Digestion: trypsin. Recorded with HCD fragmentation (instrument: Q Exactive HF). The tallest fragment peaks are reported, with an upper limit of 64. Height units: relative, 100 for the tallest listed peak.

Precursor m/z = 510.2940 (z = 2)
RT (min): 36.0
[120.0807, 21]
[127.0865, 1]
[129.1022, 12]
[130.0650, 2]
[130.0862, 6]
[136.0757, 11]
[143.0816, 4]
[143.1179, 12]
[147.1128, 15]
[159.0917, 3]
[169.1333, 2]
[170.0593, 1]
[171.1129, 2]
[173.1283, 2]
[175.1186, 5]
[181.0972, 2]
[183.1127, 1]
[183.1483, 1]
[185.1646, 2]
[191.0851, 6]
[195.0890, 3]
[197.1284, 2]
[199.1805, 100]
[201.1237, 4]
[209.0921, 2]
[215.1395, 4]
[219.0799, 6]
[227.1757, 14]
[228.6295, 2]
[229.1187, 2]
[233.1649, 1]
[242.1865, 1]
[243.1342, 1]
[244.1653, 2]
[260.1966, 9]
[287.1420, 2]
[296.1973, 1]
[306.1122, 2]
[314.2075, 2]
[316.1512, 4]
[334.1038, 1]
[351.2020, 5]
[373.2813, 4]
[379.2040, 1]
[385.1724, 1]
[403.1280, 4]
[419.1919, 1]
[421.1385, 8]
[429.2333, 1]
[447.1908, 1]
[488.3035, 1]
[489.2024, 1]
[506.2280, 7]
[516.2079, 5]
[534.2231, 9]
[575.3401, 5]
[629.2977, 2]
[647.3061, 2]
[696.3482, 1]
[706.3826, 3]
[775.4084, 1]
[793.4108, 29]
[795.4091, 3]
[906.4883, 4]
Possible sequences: {"LISM[+15.9949]ADLIK": "99%"}
Mods: oxidation on M4; Theoretical neutral mass: 1018.5733 Da; Error: +0.2 ppm; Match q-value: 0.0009; Stretches of unproven order: M4-A5
Fragment ions: a(2) 199.1805, y(7) 793.4108, y(1) 147.1128, b(2) 227.1757, y(1)-H2O 129.1022, y(2) 260.1966, internal-SM[+15.9949]AD 421.1385, internal-M[+15.9949]A 219.0799, y(1)-NH3 130.0862, internal-M[+15.9949]A-CO 191.0851, y(3) 373.2813, internal-IS 201.1237, y(8) 906.4883, y(6) 706.3826, b(6) 647.3061, b(6)-H2O 629.2977, internal-IS-CO 173.1283, b(3) 314.2075, internal-DL 229.1187, internal-SM[+15.9949]A 306.1122, y(4) 488.3035, b(3)-H2O 296.1973, internal-M[+15.9949]AD 334.1038, internal-IS-H2O 183.1127, y(2)-H2O 242.1865, internal-M[+15.9949]ADL 447.1908, y(7)-H2O 775.4084